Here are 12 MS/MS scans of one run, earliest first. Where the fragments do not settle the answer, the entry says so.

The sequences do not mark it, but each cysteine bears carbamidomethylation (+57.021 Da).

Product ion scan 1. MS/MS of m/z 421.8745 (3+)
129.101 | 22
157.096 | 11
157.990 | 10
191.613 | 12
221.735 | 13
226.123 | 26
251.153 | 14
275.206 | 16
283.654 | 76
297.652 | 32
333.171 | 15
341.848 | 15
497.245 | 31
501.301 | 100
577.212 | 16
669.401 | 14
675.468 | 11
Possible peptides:
* SRS[Phospho]PSPAPEKK 0.45
* SRSPS[Phospho]PAPEKK 0.25
* S[Phospho]RSPSPAPEKK 0.20
The doubt is over which residue is modified.
From protein: Serine/arginine repetitive matrix protein 1 (SRRM1, Q8IYB3)
Matched peaks (top candidate):
y4: 501.301
b6-H3PO4 2+: 297.652
b5-H3PO4: 497.245
y1-H2O: 129.101
y2: 275.206
b5-H2O: 577.212
b7-H3PO4 2+: 333.171
y4 2+: 251.153
y6: 669.401

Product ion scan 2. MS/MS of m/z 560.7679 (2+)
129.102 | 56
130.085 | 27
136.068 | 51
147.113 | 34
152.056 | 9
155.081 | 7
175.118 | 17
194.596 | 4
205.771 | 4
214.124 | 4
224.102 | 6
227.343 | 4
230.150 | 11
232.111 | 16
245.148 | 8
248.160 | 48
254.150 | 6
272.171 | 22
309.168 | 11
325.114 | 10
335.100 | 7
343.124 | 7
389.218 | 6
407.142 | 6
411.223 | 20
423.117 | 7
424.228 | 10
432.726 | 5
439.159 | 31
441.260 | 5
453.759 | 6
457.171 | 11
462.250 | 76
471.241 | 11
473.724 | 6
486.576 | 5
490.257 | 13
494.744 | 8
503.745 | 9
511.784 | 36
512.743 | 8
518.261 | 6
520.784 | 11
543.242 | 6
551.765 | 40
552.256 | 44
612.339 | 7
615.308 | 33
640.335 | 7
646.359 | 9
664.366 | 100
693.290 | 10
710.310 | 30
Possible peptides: not identified

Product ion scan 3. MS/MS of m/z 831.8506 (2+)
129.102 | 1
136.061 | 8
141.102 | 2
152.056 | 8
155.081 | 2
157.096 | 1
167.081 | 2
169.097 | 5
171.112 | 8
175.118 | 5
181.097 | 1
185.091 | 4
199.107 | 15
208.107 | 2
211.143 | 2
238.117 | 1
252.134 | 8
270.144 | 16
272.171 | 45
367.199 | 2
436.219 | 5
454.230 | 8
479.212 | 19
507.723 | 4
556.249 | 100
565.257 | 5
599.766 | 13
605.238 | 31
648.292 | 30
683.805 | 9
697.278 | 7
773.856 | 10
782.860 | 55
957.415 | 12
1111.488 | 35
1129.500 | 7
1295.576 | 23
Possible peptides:
* TPAPSPGPGSCGSAS[Phospho]PR 0.90
* TPAPSPGPGSCGS[Phospho]ASPR 0.05
The doubt is over which residue is modified.
Backbone bonds with an ion: 6 of 16
From protein: D site-binding protein (DBP, Q10586)
Matched peaks (top candidate):
y12-H3PO4 2+: 556.249
p-H3PO4 2+: 782.860
y2: 272.171
y12-H3PO4: 1111.488
y12 2+: 605.238
y14-H3PO4 2+: 648.292
y14-H3PO4: 1295.576
y10-H3PO4 2+: 479.212
b3: 270.144
b2: 199.107
y13-H3PO4 2+: 599.766
y10-H3PO4: 957.415
y15-H3PO4 2+: 683.805
b5: 454.230
b3-H2O: 252.134
a2: 171.112
y14 2+: 697.278
b5-H2O: 436.219
internal PA: 169.097
y1: 175.118
internal PS: 185.091
y11-H3PO4 2+: 507.723
internal PS-H2O: 167.081
b4: 367.199
internal PG: 155.081
internal PA-CO: 141.102
internal PS-CO: 157.096
b2-H2O: 181.097

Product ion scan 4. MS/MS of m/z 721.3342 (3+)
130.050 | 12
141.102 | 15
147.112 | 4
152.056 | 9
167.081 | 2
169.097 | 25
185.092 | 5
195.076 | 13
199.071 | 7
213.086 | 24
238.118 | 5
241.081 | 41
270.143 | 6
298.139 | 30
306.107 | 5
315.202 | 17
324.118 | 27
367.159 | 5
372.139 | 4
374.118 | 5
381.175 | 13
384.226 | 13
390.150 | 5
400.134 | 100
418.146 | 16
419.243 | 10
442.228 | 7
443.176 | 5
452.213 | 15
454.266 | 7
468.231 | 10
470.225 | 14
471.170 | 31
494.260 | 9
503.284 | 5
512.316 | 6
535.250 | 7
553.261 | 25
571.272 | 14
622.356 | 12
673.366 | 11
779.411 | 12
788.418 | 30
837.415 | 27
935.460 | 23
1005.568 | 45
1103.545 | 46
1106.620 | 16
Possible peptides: none found

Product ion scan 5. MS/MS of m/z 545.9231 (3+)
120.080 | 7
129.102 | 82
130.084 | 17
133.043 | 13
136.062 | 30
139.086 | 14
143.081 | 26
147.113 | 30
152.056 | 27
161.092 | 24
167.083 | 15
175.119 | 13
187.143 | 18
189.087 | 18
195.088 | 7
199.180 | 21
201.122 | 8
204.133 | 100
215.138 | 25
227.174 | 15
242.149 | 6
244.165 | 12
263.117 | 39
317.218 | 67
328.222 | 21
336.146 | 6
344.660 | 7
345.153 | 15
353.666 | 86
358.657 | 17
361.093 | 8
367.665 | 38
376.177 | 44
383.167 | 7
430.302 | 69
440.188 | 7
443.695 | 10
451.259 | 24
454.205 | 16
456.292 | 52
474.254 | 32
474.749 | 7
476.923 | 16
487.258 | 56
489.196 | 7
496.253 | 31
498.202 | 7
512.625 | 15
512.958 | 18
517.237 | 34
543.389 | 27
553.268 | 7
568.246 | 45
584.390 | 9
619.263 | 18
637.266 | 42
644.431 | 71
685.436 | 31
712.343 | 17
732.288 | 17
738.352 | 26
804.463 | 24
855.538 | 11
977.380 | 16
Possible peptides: not identified

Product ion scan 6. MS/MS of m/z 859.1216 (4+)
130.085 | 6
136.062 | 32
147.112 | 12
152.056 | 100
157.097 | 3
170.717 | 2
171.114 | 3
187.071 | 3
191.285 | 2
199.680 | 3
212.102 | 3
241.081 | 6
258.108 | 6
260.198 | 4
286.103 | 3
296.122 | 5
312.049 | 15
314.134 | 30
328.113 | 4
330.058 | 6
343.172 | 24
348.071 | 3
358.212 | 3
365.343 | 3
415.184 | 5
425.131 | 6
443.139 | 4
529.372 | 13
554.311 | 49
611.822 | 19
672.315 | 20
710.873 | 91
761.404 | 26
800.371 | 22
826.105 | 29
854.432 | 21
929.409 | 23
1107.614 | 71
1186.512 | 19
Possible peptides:
* GERPTMQEQEDS[Phospho]EEGETPTDPSAAHDGIVIK 0.85
Backbone bonds with an ion: 14 of 30
From protein: Zinc finger protein 777 (ZNF777, Q9ULD5)
Matched peaks:
y14 2+: 710.873
y11: 1107.614
y11 2+: 554.311
internal PTD: 314.134
y15 2+: 761.404
b3: 343.172
b8: 929.409
b7: 800.371
y17 2+: 854.432
b6: 672.315
b10: 1186.512
y12 2+: 611.822
y5: 529.372
y1: 147.112
internal QE: 258.108
y1-NH3: 130.085
internal PTD-H2O: 296.122
internal TPTD: 415.184
y2: 260.198
internal GI: 171.114
b2: 187.071
b4-NH3 2+: 212.102

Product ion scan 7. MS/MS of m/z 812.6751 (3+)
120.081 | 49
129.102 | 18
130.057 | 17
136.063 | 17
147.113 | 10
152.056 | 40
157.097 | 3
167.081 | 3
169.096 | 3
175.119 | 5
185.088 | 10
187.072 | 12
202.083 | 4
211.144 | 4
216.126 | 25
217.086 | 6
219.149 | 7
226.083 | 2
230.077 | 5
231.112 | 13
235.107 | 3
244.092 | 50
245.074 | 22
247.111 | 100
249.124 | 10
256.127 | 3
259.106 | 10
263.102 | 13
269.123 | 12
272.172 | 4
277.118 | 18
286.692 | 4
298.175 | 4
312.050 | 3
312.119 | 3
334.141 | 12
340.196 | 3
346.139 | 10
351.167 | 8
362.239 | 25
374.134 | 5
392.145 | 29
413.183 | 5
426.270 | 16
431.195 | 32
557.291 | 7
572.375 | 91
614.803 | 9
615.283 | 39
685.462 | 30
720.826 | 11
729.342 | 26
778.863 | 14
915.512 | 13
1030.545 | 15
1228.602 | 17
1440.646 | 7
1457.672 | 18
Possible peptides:
* GGEFDEFVNDDT[Phospho]DDDLPISKK 0.99
Backbone bonds with an ion: 7 of 20
From protein: RNA polymerase-associated protein CTR9 homolog (CTR9, Q6PD62)
Matched peaks:
y5: 572.375
b3: 244.092
immonium F: 120.081
y6: 685.462
internal EFD: 392.145
y13-H3PO4 2+: 729.342
y3: 362.239
y1-H2O: 129.102
y13-H3PO4: 1457.672
y11-H3PO4: 1228.602
internal PISK: 426.270
y9: 1030.545
y8: 915.512
internal GEF: 334.141
y1: 147.113
y11-H3PO4 2+: 614.803
y10-H3PO4 2+: 557.291
internal EFD-H2O: 374.134
internal PIS: 298.175
y5 2+: 286.692
b3-H2O: 226.083

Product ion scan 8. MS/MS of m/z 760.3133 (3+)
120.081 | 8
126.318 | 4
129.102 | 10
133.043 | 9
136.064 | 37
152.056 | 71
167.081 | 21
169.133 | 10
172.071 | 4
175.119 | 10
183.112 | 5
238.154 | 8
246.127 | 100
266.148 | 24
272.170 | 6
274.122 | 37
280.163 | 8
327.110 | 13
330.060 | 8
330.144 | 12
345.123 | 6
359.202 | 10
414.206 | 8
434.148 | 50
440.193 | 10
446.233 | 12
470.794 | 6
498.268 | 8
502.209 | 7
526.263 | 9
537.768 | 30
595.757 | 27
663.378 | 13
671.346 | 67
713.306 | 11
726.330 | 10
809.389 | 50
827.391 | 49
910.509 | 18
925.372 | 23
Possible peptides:
* CICPSLPYS[Phospho]PVSS[Phospho]PQSSPR 0.85
* CICPSLPYS[Phospho]PVS[Phospho]SPQSSPR 0.10
The doubt is over which residue is modified.
Backbone bonds with an ion: 8 of 18
From protein: Calcium/calmodulin-dependent protein kinase kinase 2 (CAMKK2, Q96RR4)
Matched peaks (top candidate):
a2: 246.127
y6: 671.346
b3: 434.148
y8-H3PO4: 827.391
b2: 274.122
y11-H3PO4 2+: 595.757
y8: 925.372
internal CPS-H2O: 327.110
y4: 446.233
b6-H2O: 713.306
y1: 175.119
y3: 359.202
a1: 133.043
y8-H3PO4 2+: 414.206
y2: 272.170
internal CPS: 345.123

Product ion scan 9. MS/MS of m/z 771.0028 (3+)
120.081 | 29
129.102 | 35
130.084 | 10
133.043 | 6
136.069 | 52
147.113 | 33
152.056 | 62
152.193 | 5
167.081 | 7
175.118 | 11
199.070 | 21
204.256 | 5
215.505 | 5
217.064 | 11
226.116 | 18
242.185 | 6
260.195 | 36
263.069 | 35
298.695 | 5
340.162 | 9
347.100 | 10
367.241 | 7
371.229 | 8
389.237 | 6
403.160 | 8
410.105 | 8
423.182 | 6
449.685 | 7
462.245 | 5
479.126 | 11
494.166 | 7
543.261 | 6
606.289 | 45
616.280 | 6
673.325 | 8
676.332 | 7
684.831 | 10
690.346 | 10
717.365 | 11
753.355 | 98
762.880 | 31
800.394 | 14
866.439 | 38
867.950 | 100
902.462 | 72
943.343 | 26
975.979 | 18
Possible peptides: none found

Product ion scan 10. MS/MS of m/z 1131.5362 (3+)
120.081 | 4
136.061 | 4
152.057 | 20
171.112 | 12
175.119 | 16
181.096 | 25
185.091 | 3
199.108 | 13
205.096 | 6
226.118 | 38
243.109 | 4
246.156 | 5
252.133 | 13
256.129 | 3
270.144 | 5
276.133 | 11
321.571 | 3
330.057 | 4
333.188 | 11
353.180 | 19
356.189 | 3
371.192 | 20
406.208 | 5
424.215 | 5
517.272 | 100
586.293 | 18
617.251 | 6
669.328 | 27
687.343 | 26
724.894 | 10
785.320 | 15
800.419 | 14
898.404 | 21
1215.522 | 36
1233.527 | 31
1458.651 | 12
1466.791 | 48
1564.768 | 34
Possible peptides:
* FGAMGGGGPSAAGGGTPQPTATPTLNQLLTS[Phospho]PSSAR 0.90
Backbone bonds with an ion: 11 of 35
From protein: AT-rich interactive domain-containing protein 1A (ARID1A, O14497)
Matched peaks:
y5: 517.272
y14-H3PO4: 1466.791
internal PQ: 226.118
b16-H2O: 1215.522
y14: 1564.768
b16: 1233.527
y7-H3PO4: 687.343
internal TP-H2O: 181.096
y8: 898.404
internal PTAT: 371.192
y6-H3PO4: 586.293
y1: 175.119
y7: 785.320
y8-H3PO4: 800.419
internal TP: 199.108
internal PTA-H2O: 252.133
internal TP-CO: 171.112
b18: 1458.651
b3: 276.133
y3: 333.188
b8-H2O: 617.251
b2: 205.096
internal PTA: 270.144
y2: 246.156
internal TPQP: 424.215
internal NQ: 243.109
immonium F: 120.081
internal PS: 185.091
internal LNQ: 356.189
internal PSA: 256.129

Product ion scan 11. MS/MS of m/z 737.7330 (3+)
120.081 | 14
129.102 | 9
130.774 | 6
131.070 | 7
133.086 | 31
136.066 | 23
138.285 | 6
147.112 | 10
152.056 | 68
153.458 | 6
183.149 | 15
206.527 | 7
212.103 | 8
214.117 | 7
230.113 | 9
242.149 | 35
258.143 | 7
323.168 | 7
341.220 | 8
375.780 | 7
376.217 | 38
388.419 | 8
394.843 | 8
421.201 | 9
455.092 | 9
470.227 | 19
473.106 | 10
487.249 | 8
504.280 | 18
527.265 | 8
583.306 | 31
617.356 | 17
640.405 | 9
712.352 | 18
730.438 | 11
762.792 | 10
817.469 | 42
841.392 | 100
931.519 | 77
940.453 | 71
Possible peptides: no confident match

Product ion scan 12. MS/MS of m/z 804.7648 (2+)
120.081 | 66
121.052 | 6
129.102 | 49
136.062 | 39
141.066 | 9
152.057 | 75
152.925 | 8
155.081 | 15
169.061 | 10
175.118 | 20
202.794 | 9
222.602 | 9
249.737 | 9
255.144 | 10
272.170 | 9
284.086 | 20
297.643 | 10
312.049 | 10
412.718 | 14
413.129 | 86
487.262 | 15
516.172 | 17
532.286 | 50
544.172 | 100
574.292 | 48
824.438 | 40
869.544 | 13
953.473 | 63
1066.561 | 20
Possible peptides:
* KMCCCS[Phospho]Y[Phospho]NIGR 0.60
Matched peaks:
y1: 175.118

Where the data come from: The biological source of the sample is Homo sapiens. Experimental condition: material: cancer cell line. The protein sample was treated with trypsin for digestion. Instrument | Q Exactive Plus.